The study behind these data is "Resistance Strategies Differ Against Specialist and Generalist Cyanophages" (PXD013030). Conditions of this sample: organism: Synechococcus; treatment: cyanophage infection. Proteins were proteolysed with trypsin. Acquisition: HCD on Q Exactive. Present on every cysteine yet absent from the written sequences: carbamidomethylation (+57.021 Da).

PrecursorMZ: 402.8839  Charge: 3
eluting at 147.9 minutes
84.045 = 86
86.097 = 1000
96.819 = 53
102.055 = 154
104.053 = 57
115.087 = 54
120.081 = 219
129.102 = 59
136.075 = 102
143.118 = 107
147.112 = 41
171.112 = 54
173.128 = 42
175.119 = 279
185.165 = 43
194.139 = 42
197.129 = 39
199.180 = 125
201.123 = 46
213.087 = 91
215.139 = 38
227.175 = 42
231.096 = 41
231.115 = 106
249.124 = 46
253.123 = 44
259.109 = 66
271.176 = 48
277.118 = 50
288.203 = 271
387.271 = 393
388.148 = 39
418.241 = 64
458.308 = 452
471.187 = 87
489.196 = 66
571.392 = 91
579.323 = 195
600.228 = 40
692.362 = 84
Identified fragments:
m/z 175.119: y1 +R
m/z 288.203: y2 +I
m/z 387.271: y3 +V
m/z 194.139: y3++
m/z 458.308: y4 +A
m/z 571.392: y5 +L
m/z 277.118: b2 +EF
m/z 271.176: y2-NH3
m/z 259.109: b2-H2O
m/z 388.148: b3-H2O
m/z 489.196: b4-H2O
m/z 102.055: a1
m/z 249.124: a2
m/z 143.118: int(AV-CO)
m/z 171.112: int(AV)
m/z 213.087: int(ET-H2O)
m/z 231.096: int(ET)
m/z 84.045: Imm-E-H2O
m/z 86.097: Imm-L/I
m/z 120.081: Imm-F
Possible sequences:
  EFETELAVIR, 99%
PTMs: none; Calculated mass: 1205.6292 Da; Backbone bonds with an ion: 6 of 9; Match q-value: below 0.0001; Precursor neutral mass: 1205.630 Da; Stretches of unproven order: E1-F2, E3-E5